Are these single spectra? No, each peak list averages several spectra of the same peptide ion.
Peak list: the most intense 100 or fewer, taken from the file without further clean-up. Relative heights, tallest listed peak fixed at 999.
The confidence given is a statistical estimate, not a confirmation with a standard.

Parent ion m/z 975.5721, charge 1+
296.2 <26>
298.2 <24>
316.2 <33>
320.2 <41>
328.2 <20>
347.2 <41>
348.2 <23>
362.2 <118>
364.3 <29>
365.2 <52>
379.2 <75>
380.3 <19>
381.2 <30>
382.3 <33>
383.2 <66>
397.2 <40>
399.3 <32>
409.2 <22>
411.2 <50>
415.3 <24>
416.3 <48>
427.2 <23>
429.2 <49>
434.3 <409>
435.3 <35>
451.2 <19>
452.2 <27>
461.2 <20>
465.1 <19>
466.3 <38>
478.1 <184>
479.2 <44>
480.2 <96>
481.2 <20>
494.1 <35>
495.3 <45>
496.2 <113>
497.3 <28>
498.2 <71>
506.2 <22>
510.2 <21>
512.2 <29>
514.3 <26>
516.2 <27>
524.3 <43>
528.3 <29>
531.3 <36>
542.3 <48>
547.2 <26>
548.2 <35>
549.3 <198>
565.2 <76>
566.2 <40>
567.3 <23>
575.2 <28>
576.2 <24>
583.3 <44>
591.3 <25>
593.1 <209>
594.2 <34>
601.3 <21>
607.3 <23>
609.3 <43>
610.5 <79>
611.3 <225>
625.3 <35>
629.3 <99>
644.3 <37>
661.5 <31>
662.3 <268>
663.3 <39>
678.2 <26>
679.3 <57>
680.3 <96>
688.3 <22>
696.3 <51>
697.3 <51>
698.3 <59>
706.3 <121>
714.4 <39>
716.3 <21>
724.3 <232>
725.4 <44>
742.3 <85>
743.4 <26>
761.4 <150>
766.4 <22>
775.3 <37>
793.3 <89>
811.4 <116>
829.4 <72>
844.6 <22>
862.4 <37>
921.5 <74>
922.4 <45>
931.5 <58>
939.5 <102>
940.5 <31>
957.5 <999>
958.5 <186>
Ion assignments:
434.3 → y(4)
549.3 → y(5) +D
662.3 → y(6) +L
761.4 → y(7) +V
629.3 → b(6)
742.3 → b(7) +L
611.3 → b(6)-H2O
724.3 → b(7)-H2O
811.4 → b(8)-H2O
957.5 → precursor-H2O
435.3 → y(4) M+1
663.3 → y(6) M+1
725.4 → b(7)-H2O M+1
743.4 → b(7) M+1
Plausible peptides:
#1 LTVLDSLSK (almost certain, 99%)
Molecular formula: C43H78N10O15 | Share of listed intensity explained: 42% | Source protein: Phosphoglycerate kinase (pgk, P0A799) | Location: 198-206 | Order not shown by the fragments: L1-T2, S8-K9

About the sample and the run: The biological source of the sample is Escherichia coli. The fragmentation method was CID. Fragment masses are of low resolution, good to about 0.5 m/z.